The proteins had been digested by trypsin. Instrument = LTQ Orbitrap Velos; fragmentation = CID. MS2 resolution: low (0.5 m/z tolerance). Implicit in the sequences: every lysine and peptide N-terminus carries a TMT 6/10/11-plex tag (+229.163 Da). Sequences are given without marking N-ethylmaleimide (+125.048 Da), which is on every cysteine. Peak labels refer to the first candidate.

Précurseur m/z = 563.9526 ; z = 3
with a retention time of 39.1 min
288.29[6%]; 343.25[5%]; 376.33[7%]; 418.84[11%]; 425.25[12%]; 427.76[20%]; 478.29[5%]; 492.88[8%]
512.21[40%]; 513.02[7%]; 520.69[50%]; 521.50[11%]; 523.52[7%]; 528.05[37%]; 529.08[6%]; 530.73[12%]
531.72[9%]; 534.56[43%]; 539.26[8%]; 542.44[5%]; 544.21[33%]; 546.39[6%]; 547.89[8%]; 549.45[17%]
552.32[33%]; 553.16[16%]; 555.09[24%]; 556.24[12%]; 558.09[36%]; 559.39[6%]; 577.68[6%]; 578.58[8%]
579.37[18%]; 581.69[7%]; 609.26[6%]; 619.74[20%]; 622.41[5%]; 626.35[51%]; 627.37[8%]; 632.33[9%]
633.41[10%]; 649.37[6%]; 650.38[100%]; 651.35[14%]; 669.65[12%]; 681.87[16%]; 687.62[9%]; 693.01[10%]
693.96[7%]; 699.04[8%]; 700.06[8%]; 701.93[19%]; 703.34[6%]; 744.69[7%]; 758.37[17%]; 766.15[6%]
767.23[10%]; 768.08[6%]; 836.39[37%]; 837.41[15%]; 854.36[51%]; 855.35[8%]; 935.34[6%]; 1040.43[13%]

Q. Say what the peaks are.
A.
288.29 → y2 +LR
425.25 → y3 +H
512.21 → y4 +S
626.35 → y5 +N
854.36 → y6 +C
427.76 → y6^2
1040.43 → y7 +W
520.69 → y7^2
478.29 → b2 +TF
579.37 → b3 +T
650.38 → b4 +A
836.39 → b5 +W
633.41 → b8^2 +CNS
701.93 → b9^2 +H
758.37 → b10^2 +L
609.26 → y5-NH3
632.33 → b4-H2O
693.01 → b9-H2O^2
418.84 → b5^2 or y6-H2O^2
558.09 → p-H2O^3
513.02 → y4 M+1
627.37 → y5 M+1
651.35 → b4 M+1
837.41 → b5 M+1
855.35 → y6 M+1

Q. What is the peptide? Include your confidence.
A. TFTAWCNSHLR [99%]

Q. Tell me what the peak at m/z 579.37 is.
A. The peak at m/z 579.37 is the ion b3, which here means the first 3 residues (TFT), charge 1+.

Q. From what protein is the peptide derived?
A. Alpha-actinin-1 (Actn1, Q7TPR4), residues 36 to 46; number of other genes with the same peptide: 3.

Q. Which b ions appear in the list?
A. b2, b3, b4, b5, b8, b9 and b10.